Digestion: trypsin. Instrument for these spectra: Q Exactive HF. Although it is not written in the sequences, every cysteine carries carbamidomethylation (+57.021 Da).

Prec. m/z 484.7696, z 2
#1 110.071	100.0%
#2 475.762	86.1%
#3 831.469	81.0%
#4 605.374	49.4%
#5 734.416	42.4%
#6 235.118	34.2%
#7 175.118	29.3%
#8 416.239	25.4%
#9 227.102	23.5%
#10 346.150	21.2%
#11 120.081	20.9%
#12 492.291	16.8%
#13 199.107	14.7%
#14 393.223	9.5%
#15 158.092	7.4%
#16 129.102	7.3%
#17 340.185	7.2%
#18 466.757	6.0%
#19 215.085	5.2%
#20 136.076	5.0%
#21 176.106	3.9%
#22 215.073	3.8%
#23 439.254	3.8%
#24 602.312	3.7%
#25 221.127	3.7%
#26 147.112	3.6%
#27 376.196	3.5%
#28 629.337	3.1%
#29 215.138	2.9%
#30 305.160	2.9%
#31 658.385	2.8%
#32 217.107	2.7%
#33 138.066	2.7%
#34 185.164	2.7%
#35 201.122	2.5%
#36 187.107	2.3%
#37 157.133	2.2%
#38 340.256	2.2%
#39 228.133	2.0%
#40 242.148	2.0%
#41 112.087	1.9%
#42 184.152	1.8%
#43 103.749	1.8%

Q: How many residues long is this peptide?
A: 8 residues long.

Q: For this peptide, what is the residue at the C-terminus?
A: Arginine (R).

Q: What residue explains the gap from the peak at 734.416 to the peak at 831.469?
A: The residue mass of proline (P) is 97.053, which matches the gap of 97.053.

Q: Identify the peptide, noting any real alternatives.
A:
1. HPEIVAFR, probability 99%

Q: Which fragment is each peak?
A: 175.118 is y1, 393.223 is y3, 492.291 is y4, 605.374 is y5, 734.416 is y6, 831.469 is y7, 416.239 is y7(2+), 235.118 is b2, 158.092 is y1-NH3, 305.160 is y2-NH3, 376.196 is y3-NH3, 217.107 is b2-H2O, 346.150 is b3-H2O, 629.337 is b6-H2O, 475.762 is prec-H2O(2+), 199.107 is internal-PE-CO, 227.102 is internal-PE, 340.185 is internal-PEI, 439.254 is internal-PEIV, 110.071 is Imm-H, 112.087 is Imm-R-NH3, 120.081 is Imm-F

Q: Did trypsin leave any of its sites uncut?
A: Count: 0.

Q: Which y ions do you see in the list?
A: y1, y3, y4, y5, y6 and y7.

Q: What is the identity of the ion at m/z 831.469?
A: m/z 831.469 is due to y7, that is, the last 7 residues (PEIVAFR), charge 1+.

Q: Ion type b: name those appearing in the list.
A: b2.